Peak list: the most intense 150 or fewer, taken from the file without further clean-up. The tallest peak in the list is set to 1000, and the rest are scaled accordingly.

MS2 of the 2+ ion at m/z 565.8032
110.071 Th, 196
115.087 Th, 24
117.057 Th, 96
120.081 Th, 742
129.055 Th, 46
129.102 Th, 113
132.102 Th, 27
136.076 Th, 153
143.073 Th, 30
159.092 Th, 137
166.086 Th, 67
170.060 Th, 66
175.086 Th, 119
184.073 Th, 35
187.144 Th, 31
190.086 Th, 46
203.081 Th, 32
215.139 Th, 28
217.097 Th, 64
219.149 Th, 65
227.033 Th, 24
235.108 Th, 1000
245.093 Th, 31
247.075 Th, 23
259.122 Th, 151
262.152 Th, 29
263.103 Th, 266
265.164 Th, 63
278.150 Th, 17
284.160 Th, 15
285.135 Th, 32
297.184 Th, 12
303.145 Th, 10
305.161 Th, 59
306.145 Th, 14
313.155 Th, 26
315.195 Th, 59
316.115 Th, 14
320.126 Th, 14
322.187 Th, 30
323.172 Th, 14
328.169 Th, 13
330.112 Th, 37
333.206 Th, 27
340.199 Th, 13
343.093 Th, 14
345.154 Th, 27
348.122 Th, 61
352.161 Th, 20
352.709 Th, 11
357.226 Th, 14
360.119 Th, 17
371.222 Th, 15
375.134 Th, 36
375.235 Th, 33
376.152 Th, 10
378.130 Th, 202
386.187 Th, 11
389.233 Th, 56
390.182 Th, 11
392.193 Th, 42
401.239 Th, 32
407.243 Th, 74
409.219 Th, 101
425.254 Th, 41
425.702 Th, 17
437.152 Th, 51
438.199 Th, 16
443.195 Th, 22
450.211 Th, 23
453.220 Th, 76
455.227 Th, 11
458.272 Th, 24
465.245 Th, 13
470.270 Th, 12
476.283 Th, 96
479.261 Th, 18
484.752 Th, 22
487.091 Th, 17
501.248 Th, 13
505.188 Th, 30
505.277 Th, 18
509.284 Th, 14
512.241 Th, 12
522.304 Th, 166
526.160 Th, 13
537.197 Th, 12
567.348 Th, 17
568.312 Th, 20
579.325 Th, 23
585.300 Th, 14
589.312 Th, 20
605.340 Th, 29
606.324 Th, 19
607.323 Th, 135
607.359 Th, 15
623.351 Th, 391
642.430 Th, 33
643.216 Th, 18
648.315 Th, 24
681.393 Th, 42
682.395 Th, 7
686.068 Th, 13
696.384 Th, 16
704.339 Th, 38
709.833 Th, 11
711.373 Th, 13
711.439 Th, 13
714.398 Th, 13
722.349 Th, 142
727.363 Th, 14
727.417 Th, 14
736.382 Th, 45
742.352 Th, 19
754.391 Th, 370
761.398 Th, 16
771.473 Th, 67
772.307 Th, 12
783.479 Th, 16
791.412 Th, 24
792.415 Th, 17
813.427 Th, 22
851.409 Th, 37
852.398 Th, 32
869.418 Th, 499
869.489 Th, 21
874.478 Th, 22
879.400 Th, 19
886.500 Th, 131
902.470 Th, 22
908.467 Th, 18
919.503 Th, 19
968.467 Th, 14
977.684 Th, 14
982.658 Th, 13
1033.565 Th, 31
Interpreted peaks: 166.086 (y1 +F); 313.155 (y2 +F); 450.211 (y3 +H); 791.412 (y6 +DII); 919.503 (y7 +K); 340.199 (b3 +NPK); 455.227 (b4 +D); 568.312 (b5 +I); 681.393 (b6 +I); 902.470 (y7-NH3); 322.187 (b3-H2O); 323.172 (b3-NH3); 438.199 (b4-NH3); 110.071 (immonium H); 120.081 (immonium F); 682.395 (b6 M+1); 792.415 (y6 M+1)
Possible identities:
1. NPKDIIHFF (high, 98%)
Modified residues: none | Calculated mass: 1129.5920 Da | Bond coverage: 7 of 8 | From protein: Double-strand break repair protein MRE11 (MRE11, P49959) | Protein's organism: Homo sapiens | Precursor neutral mass: 1129.592 Da
Further peaks fit a co-eluting peptide: DFDMTLSRF (2+), giving 263.103 (b2); 378.130 (b3); 409.219 (y3); 522.304 (y4); 623.351 (y5); 754.391 (y6); 869.418 (y7)

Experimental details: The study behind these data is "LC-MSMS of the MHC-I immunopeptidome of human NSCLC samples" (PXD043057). Derived from Homo sapiens. Conditions of this sample: material: lung tumor tissue; clinical group: non-small cell lung carcinoma; extract: MHC class I immunoprecipitation (W6/32), eluted peptides. These peptides were analyzed without prior protease digestion. Tandem mass spectra were obtained on orbitrap.